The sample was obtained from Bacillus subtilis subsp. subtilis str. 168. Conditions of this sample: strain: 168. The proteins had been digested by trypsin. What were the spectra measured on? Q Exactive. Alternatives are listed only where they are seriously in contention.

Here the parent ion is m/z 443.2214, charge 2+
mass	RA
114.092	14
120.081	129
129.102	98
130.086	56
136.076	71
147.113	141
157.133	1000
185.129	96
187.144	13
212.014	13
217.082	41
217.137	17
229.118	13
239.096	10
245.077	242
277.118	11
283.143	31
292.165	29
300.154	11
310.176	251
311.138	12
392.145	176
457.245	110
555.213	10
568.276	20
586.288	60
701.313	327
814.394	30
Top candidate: AIDEFYK
Match confidence: near certain
Molecular formula: C42H60N8O13
Theoretical neutral mass: 884.4280 Da
Error: +0.3 ppm
Cleavages seen: 6 of 6
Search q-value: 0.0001
Species: Bacillus subtilis
Observed mass: 884.428 Da
Residues whose order the peaks leave open: none
Fragment ions:
y1 147.113
y2 310.176
y3 457.245
y4 586.288
y5 701.313
y6 814.394
b2 185.129
b3 300.154
y1-18 129.102
y1-17 130.086
y2-18 292.165
y4-18 568.276
a2 157.133
internal-DE-28 217.082
internal-ID 229.118
internal-DE 245.077
internal-EF 277.118
internal-FY-28 283.143
internal-FY 311.138
internal-DEF 392.145
internal-DEFY 555.213
imm. F 120.081
imm. Y 136.076